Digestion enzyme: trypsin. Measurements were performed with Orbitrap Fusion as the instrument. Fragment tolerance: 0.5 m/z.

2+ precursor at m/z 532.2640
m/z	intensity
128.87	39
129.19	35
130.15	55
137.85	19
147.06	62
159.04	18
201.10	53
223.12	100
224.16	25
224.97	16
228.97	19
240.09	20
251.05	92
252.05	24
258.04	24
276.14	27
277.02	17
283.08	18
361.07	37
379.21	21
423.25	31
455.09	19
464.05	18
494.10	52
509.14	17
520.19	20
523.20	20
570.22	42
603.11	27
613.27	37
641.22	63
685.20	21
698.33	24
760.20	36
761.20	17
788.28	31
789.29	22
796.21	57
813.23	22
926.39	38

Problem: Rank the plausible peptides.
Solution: {"HLQDFFEK": "confident, 99%"}

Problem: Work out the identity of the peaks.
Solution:
* 147.06 = y1
* 276.14 = y2
* 423.25 = y3
* 570.22 = y4
* 685.20 = y5
* 813.23 = y6
* 926.39 = y7
* 251.05 = b2
* 379.21 = b3
* 494.10 = b4
* 641.22 = b5
* 788.28 = b6
* 258.04 = y2-H2O
* 361.07 = b3-H2O
* 223.12 = a2
* 523.20 = precursor-H2O++

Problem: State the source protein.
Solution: Glycosyl transferase, family 2 (Tery_1492, Q115P5), residues 1063 to 1070.